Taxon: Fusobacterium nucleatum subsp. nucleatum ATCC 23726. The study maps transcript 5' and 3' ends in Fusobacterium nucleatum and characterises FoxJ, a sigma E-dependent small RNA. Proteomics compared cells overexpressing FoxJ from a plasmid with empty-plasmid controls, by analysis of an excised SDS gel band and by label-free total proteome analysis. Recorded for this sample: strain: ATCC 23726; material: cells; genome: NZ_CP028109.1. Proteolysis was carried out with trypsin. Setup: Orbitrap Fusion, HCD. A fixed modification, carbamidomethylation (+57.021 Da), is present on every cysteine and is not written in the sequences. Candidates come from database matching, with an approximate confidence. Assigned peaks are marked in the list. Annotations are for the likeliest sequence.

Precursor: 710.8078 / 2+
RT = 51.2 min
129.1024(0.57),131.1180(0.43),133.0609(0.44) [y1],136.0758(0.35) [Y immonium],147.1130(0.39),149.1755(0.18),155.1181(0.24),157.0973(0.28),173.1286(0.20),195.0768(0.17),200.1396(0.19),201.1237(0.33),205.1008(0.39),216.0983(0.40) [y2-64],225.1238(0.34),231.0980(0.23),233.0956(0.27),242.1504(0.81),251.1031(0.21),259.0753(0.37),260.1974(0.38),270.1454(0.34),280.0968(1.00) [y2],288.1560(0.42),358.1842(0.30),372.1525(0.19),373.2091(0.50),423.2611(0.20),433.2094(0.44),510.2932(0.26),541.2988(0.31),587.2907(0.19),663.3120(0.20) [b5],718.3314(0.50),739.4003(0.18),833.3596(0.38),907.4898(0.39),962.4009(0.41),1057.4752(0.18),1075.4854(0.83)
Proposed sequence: KNEQYTFTEM(ox)N
Estimated probability: 0.90
Modifications: oxidation on M10; Molecular formula: C60H89N15O23S; Precursor mass error: +2.4 ppm; Intensity explained: 17%; Cleavages seen: 3 of 10; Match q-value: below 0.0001; Protein match: DUF2846 domain-containing protein (HMPREF0397_0730, D5RBZ5); Location: 137-147; Observed mass: 1419.601 Da; Stretches of unproven order: K1-Y5, T6-E9